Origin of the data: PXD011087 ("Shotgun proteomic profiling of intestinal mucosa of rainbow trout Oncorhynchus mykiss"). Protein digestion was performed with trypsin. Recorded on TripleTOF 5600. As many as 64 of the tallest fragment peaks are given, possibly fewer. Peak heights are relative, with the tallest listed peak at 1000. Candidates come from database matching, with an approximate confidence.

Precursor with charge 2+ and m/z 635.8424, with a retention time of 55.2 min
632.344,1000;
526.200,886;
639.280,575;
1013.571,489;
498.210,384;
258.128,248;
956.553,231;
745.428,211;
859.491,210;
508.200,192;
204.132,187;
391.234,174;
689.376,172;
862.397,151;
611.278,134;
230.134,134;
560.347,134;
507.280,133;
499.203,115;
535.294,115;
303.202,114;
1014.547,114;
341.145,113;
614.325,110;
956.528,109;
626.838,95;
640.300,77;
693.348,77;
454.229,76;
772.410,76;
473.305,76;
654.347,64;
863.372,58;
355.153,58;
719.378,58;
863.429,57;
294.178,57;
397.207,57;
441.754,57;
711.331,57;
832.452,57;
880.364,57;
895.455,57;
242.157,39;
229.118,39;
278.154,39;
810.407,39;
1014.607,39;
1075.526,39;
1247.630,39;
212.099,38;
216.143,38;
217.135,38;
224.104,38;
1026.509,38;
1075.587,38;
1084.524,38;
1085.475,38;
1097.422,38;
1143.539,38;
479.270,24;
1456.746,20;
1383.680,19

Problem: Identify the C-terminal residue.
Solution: Lysine [K].

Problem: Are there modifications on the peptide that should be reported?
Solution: No.

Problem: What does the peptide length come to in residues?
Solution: The peptide is 13 residues long.

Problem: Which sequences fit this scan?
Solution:
* AWGPGLESGIVGK - 0.99

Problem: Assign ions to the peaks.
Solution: 204.132 is y2, 303.202 is y3, 473.305 is y5, 560.347 is y6, 689.376 is y7, 859.491 is y9, 956.553 is y10, 1013.571 is y11, 507.280 is y11 2+, 258.128 is b2, 693.348 is b7-H2O, 626.838 is precursor-H2O 2+, 397.207 is int. PGLE

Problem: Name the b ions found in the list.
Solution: b2.

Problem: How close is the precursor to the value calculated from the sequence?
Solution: The expected m/z is 635.8431, making the error -1.2 ppm.